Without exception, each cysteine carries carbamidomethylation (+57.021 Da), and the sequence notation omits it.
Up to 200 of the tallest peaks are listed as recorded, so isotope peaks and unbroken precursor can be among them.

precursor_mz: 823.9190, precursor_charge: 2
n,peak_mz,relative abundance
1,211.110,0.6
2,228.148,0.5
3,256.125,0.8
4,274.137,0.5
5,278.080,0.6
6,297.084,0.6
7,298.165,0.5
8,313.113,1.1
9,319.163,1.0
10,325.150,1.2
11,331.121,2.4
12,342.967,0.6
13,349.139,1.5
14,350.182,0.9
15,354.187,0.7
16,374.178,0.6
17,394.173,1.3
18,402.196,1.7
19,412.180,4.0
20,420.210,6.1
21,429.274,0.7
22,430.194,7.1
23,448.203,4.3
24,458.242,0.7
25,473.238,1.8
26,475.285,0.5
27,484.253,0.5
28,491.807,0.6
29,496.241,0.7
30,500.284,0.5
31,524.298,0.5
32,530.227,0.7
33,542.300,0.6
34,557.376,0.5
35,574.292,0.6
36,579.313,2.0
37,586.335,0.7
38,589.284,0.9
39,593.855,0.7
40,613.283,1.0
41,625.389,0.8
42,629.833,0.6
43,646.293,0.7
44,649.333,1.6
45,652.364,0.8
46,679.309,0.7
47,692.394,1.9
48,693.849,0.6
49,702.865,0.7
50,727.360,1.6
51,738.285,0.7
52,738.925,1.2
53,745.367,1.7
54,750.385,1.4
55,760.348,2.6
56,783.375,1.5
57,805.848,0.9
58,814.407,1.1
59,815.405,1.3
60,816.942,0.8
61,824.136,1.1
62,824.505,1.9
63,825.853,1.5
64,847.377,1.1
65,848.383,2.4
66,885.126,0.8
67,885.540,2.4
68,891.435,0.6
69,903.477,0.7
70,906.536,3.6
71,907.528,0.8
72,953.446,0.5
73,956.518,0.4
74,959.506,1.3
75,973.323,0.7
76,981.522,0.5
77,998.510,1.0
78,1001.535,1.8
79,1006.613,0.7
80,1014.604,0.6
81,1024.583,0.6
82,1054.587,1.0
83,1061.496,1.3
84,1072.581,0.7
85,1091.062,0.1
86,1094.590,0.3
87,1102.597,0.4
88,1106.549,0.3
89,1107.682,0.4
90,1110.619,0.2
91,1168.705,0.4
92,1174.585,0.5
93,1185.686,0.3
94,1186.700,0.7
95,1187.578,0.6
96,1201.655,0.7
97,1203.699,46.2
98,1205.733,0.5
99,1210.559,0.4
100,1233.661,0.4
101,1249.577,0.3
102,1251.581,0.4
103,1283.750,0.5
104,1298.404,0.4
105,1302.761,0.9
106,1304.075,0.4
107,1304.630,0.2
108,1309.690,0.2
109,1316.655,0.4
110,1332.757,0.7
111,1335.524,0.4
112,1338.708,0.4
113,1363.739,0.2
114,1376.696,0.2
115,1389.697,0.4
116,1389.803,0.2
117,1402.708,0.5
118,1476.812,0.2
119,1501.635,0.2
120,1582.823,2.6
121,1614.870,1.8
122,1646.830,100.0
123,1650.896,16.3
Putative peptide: FPVEIK[hydroxyisobutyryl]SFYM[Oxidation]QR (40%)
Observed mass: 1645.823 Da
Matched peaks: y4 at 613.283, y5 +F at 760.348, y6 +S at 847.377, y7 +K[hydroxyisobutyryl] at 1061.496, y8 +I at 1174.585, y10 +VE at 1402.708, y11²⁺ +P at 750.385, b4 at 473.238, b5 +I at 586.335, y6-CH4SO at 783.375, y10-CH4SO at 1338.708, p-NH3²⁺ at 815.405, p at 1646.830

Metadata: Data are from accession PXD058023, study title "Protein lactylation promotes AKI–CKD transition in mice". This one is from Mus musculus. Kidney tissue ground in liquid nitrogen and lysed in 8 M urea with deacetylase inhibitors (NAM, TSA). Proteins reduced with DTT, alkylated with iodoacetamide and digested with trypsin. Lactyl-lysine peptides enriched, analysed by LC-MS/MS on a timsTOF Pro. Sample details: material: kidney. Peptides were produced with trypsin as the protease. Instrument = timsTOF Pro. These are deconvoluted peaks, so an ion of higher charge, the precursor included, can appear at its 1+ m/z.